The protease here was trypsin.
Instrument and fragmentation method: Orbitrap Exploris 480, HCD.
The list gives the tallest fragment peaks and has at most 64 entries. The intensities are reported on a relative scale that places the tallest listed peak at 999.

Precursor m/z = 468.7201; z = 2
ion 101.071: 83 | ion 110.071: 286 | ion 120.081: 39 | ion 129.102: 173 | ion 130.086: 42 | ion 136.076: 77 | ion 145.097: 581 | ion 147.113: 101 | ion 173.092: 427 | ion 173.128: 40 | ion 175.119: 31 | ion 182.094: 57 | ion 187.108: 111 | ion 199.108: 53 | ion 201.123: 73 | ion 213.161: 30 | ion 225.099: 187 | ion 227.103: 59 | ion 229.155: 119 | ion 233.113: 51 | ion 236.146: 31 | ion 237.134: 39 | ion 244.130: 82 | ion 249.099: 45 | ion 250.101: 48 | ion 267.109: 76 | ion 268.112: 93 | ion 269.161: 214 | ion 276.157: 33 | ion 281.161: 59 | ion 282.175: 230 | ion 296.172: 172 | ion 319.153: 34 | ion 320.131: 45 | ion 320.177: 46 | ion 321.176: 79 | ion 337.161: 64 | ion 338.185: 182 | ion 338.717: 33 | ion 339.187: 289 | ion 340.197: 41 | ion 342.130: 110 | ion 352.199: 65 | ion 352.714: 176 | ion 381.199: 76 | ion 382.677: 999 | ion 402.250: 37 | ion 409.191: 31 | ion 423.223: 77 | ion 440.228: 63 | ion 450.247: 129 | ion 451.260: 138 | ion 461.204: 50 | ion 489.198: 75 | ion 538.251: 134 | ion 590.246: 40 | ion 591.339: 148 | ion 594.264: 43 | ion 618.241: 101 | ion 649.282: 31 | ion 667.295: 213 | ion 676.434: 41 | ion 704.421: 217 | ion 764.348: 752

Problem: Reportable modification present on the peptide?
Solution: No.

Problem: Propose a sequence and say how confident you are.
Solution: TAPEDFEK
Confidence: very strong, 99%

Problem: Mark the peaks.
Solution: 147.113 -> y1, 276.157 -> y2, 423.223 -> y3, 538.251 -> y4, 667.295 -> y5, 764.348 -> y6, 382.677 -> y6++, 173.092 -> b2, 129.102 -> y1-H2O, 130.086 -> y1-NH3, 649.282 -> y5-H2O, 409.191 -> y7-H2O++, 145.097 -> a2, 199.108 -> int(PE-CO), 227.103 -> int(PE), 342.130 -> int(PED), 489.198 -> int(PEDF), 618.241 -> int(PEDFE), 120.081 -> F immonium

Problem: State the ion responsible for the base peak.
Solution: Assignment for m/z 382.677: y6++, i.e. the last 6 residues (PEDFEK), charge 2+.

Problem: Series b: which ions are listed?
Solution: b2.

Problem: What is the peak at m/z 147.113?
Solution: The peak at m/z 147.113 belongs to y1, i.e. the last residue (K), charge 1+.